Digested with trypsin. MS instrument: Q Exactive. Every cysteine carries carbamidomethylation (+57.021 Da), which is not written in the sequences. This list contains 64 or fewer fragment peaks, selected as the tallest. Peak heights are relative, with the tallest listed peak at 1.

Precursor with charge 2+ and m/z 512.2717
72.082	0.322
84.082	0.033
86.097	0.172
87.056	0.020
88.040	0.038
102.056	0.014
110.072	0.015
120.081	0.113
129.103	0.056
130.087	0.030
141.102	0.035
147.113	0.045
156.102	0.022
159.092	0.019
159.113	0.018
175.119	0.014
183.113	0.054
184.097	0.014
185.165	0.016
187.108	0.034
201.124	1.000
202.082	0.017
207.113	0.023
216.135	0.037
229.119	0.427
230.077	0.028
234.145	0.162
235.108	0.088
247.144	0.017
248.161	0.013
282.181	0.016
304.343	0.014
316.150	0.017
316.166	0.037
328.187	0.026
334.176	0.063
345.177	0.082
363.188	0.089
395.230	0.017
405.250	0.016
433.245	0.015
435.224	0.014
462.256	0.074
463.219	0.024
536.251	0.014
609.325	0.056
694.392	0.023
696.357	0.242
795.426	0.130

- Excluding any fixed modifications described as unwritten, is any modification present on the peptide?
  Nope.

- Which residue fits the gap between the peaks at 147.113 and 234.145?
  For a gap of 87.032, the match is serine (S), with residue mass 87.032.

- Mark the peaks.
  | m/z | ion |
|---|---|
| 72.082 | immonium V |
| 84.082 | immonium K-NH3 |
| 86.097 | immonium L/I |
| 88.040 | a1 |
| 102.056 | immonium E |
| 120.081 | immonium F |
| 129.103 | y1-H2O |
| 130.087 | y1-NH3 |
| 147.113 | y1 |
| 159.113 | int. VS-CO |
| 187.108 | int. VS |
| 201.124 | a2 |
| 207.113 | int. SF-CO |
| 216.135 | y2-H2O |
| 229.119 | b2 |
| 234.145 | y2 |
| 235.108 | int. SF |
| 247.144 | int. FV |
| 316.150 | int. VES |
| 316.166 | int. VSF-H2O |
| 328.187 | b3 |
| 334.176 | int. VSF |
| 345.177 | y3-H2O |
| 363.188 | y3 |
| 433.245 | int. VSFV |
| 462.256 | y4 |
| 463.219 | int. SFVE |
| 609.325 | y5 |
| 696.357 | y6 |
| 795.426 | y7 |

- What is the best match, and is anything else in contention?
  DLVSFVESK (very high, 99%)

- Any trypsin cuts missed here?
  Count: 0.

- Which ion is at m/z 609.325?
  It is y5 at m/z 609.325: the last 5 residues (FVESK), charge 1+.